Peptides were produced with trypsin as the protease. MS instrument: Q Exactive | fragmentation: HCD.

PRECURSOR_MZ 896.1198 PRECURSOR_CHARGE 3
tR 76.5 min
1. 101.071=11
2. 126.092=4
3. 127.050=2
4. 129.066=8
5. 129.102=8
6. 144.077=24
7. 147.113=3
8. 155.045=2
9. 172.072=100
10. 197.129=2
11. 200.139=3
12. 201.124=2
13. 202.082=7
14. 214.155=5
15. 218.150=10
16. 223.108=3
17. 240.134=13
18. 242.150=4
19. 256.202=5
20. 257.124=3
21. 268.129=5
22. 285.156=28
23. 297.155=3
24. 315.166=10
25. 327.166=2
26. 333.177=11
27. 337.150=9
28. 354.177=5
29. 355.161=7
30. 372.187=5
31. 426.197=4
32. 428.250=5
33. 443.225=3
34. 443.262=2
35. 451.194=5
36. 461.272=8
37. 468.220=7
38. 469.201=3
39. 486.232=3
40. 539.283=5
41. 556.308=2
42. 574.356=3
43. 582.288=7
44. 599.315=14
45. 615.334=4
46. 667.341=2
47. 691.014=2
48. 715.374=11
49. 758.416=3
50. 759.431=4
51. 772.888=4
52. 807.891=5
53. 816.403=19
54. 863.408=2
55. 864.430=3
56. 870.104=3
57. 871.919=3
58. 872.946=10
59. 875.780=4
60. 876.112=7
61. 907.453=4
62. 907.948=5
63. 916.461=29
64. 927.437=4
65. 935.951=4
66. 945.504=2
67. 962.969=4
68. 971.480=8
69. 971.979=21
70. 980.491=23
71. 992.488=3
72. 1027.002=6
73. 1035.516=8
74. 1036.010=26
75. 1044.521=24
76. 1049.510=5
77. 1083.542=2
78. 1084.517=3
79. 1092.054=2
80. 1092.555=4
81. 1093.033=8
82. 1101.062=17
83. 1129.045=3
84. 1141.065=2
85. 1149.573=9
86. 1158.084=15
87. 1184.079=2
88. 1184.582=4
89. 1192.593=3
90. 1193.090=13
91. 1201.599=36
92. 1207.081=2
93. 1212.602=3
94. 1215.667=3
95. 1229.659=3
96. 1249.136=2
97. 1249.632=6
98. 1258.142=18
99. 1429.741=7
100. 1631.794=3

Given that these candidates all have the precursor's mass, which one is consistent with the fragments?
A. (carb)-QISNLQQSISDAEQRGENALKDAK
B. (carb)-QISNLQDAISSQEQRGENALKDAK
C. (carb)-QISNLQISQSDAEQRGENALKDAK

(carb)-QISNLQQSISDAEQRGENALKDAK (A). Matched b and y ions: 27 for A, 20 for B and 25 for C.

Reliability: 90%
Fragment matches: 147.113 (y1), 218.150 (y2), 333.177 (y3), 461.272 (y4), 574.356 (y5), 759.431 (y7), 945.504 (y9), 1229.659 (y11), 615.334 (y11(2+)), 1429.741 (y13), 715.374 (y13(2+)), 772.888 (y14(2+)), 1631.794 (y15), 816.403 (y15(2+)), 872.946 (y16(2+)), 916.461 (y17(2+)), 980.491 (y18(2+)), 1044.521 (y19(2+)), 1101.062 (y20(2+)), 1158.084 (y21(2+)), 1201.599 (y22(2+)), 1258.142 (y23(2+)), 172.072 (b1), 285.156 (b2), 372.187 (b3), 486.232 (b4), 599.315 (b5), 129.102 (y1-18), 200.139 (y2-18), 201.124 (y2-17), 315.166 (y3-18), 443.262 (y4-18), 807.891 (y15-17(2+)), 864.430 (y16-17(2+)), 907.453 (y17-18(2+)), 907.948 (y17-17(2+)), 971.480 (y18-18(2+)), 971.979 (y18-17(2+)), 1035.516 (y19-18(2+)), 1036.010 (y19-17(2+)), 1092.054 (y20-18(2+)), 1092.555 (y20-17(2+)), 1149.573 (y21-17(2+)), 1192.593 (y22-18(2+)), 1193.090 (y22-17(2+)), 1249.136 (y23-18(2+)), 1249.632 (y23-17(2+)), 268.129 (b2-17), 354.177 (b3-18), 355.161 (b3-17), 468.220 (b4-18), 469.201 (b4-17), 582.288 (b5-17), 144.077 (a1), 202.082 (internal-SN), 214.155 (internal-LQ-28), 242.150 (internal-LQ), 257.124 (internal-QQ), 428.250 (internal-ISNL), 443.225 (internal-SNLQ), 101.071 (Imm-Q)